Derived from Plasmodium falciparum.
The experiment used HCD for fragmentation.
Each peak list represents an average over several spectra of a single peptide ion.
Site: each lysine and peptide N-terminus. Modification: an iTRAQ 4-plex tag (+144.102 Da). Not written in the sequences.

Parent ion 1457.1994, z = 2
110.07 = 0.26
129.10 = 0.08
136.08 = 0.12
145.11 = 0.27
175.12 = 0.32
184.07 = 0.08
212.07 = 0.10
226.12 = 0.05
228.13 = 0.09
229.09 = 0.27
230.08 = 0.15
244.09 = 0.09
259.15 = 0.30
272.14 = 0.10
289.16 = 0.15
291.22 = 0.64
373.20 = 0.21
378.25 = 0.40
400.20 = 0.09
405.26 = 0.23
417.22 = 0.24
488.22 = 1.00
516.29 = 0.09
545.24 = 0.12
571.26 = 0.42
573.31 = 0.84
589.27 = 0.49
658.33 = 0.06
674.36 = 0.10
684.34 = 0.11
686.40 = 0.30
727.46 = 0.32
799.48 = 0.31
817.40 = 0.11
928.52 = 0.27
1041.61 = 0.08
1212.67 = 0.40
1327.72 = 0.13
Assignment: NNDTINNNNNSNNNGNIELIGVQNR (confidence 0.99)
Modifications: only the fixed ones; Chemical formula: C112[13C]3H189N42[15N]O46; Backbone bonds with an ion: 14 of 24; Residues whose order the peaks leave open: I5-N14, G15-N16
Peak annotations: 145.11 [whole tag] | 175.12 [y1] | 228.13 [IN internal] | 229.09 [NN internal] | 230.08 [ND internal] | 259.15 [b1] | 272.14 [y2-NH3] | 289.16 [y2] | 373.20 [b2] | 400.20 [y3-NH3] | 417.22 [y3] | 488.22 [b3] | 516.29 [y4] | 571.26 [b4-H2O] | 573.31 [y5] | 589.27 [b4] | 684.34 [b5-H2O] | 686.40 [y6] | 799.48 [y7] | 928.52 [y8] | 1041.61 [y9] | 1212.67 [y11]